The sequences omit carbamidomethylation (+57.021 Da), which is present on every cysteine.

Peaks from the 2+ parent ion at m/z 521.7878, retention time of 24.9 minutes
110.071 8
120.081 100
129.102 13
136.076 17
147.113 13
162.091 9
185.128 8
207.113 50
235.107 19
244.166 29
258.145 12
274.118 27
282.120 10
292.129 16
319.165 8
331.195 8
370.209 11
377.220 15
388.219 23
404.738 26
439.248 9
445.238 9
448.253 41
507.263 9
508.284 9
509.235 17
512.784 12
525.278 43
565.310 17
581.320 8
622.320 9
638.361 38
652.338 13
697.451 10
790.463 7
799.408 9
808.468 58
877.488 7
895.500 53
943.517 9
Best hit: FSGLLHGSPK
Chance of being right: 0.99
Mass error: +0.3 ppm | Explained intensity: 80% | Cleavages seen: 9 of 9 | Neutral mass: 1041.561 Da | Residues whose order the peaks leave open: none
Peaks accounted for:
110.07  immonium H
120.08  immonium F
129.10  y1-H2O
147.11  y1
207.11  a2
235.11  b2
244.17  y2
258.15  int SGL
274.12  b3-H2O
282.12  int HGS
292.13  b3
331.20  y3
370.21  y4-H2O
388.22  y4
404.74  y8(2+)
439.25  y9-H2O(2+)
448.25  y9(2+)
507.26  y5-H2O
512.78  p-H2O(2+)
525.28  y5
638.36  y6
790.46  y8-H2O
799.41  b8
808.47  y8
877.49  y9-H2O
895.50  y9

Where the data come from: Sample conditions: run type: standard. Fragmentation was carried out by HCD. Source: synthetic peptides.